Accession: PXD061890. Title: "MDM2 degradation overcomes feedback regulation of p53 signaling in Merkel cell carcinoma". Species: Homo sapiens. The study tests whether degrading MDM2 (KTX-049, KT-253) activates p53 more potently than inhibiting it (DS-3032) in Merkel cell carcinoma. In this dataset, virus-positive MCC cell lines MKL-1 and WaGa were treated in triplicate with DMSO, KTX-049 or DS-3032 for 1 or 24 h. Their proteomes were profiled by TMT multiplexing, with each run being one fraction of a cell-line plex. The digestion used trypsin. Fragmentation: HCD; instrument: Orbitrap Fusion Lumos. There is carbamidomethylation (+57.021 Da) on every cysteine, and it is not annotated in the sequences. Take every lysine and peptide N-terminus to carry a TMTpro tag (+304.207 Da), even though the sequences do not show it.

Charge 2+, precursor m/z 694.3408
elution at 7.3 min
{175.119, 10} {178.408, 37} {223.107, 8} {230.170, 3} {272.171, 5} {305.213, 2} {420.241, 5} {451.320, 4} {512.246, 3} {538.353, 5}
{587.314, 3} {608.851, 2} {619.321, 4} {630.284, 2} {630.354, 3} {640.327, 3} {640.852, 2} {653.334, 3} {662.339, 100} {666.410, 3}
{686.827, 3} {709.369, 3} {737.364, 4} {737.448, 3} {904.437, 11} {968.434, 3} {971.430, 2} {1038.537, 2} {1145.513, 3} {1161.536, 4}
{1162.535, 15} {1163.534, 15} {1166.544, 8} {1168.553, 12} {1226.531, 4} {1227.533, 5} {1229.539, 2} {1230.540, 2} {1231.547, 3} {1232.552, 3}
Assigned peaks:
mz,ion
175.119,y1
968.434,y8
420.241,b1
737.364,b4
971.430,b6
587.314,y5-64
904.437,y8-64
709.369,a4
662.339,precursor-64^2
305.213,whole tag
Candidates:
1) DSTEM[+15.9949]SLER (fairly confident)
PTMs: oxidation on M5 | Bond coverage: 4 of 8 | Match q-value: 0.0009 | Source protein: Zinc finger protein 629 (ZNF629, Q9UEG4) | Organism: Homo sapiens | Residues the ladder does not order: S2-E4, M5-S6, L7-E8